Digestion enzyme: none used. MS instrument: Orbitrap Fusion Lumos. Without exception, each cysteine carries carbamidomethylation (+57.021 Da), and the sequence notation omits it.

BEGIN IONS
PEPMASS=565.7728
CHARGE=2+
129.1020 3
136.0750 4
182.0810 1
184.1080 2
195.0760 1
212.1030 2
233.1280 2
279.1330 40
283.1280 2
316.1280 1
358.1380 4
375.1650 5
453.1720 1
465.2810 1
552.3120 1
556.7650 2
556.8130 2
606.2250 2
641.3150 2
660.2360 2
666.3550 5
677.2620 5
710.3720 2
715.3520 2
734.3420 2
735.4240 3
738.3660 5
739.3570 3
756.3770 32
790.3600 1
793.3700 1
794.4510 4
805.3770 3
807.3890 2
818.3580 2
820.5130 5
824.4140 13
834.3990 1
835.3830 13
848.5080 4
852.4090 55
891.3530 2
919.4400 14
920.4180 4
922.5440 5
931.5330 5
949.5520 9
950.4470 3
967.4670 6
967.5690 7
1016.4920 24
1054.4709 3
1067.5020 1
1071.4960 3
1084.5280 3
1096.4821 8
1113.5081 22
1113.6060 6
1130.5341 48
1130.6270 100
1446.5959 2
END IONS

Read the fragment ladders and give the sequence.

The uncharged mass of the precursor at m/z 565.7728 (2+) is 1129.531 Da.

y series, C-terminal end first, starting from the mass of water plus a proton (19.018):
y1 182.0810: +163.0632 = Y
y2 279.1330: +97.0520 = P
y 756.3770: +477.2440 = a stretch that the mass alone does not identify
y 919.4400: +163.0630 = Y
y 1016.4920: +97.0520 = P
Delta mass, final y ion to intact peptide (MH+): 114.05 = N

b series from the N-terminal end, starting value H+ (1.007):
b2 212.1030: +211.0957 = perhaps N + P (order unknown)
b3 375.1650: +163.0620 = Y
b 715.3520: +340.1870 = a stretch that the mass alone does not identify
b 852.4090: +137.0570 = H
From the final b ion to the whole peptide (MH+ minus water): 260.12 = perhaps L/I + M(+15.99), or P + Y (order unknown)

Together the steps give NPY[340.1870 Da]HPY, with each open stretch written as its mass.

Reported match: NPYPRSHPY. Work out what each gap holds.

PRS accounts for the 340.1870 gap (calc. 340.186).
The peptide's calculated mass is 1129.530 Da.

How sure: firm
Peaks accounted for: 136.0750 imm Y, 182.0810 y1, 184.1080 a2, 195.0760 b2-NH3, 212.1030 b2, 279.1330 y2, 358.1380 b3-NH3, 375.1650 b3, 556.7650 prec-H2O^2, 641.3150 y5-H2O, 715.3520 b6, 738.3660 y6-H2O, 739.3570 y6-NH3, 756.3770 y6, 824.4140 a7, 834.3990 b7-H2O, 835.3830 b7-NH3, 852.4090 b7, 919.4400 y7, 1016.4920 y8, 1130.5341 prec